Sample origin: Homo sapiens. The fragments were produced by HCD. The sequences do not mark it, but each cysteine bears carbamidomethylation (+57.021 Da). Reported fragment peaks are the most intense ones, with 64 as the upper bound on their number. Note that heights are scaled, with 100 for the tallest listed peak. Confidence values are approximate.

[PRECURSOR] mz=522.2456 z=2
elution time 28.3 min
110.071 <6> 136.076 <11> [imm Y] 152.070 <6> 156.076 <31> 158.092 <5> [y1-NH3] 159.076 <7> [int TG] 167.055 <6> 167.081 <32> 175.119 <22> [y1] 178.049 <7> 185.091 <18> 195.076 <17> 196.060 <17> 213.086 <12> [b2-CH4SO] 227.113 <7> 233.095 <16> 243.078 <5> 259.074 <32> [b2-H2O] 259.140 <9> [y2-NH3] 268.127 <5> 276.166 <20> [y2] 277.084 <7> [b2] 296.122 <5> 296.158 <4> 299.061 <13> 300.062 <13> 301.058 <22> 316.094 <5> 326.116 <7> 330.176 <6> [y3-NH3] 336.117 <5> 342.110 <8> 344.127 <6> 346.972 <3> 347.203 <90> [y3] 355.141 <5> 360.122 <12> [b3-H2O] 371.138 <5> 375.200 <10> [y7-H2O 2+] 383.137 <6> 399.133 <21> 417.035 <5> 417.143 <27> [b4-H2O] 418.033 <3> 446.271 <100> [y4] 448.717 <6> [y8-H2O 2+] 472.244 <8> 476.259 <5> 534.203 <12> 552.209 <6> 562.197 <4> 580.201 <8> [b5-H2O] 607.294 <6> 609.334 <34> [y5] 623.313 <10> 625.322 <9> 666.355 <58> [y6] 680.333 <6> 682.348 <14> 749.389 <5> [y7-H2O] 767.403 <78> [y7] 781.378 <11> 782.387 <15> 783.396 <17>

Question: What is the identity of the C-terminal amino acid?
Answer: The residue is arginine (R).

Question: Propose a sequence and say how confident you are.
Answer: EM(+15.99)TGYVATR (secure)

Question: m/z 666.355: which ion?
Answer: The peak at m/z 666.355 is y6: the last 6 residues (GYVATR), charge 1+.

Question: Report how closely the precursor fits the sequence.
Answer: Error +1.2 ppm vs. calculated m/z 522.2449.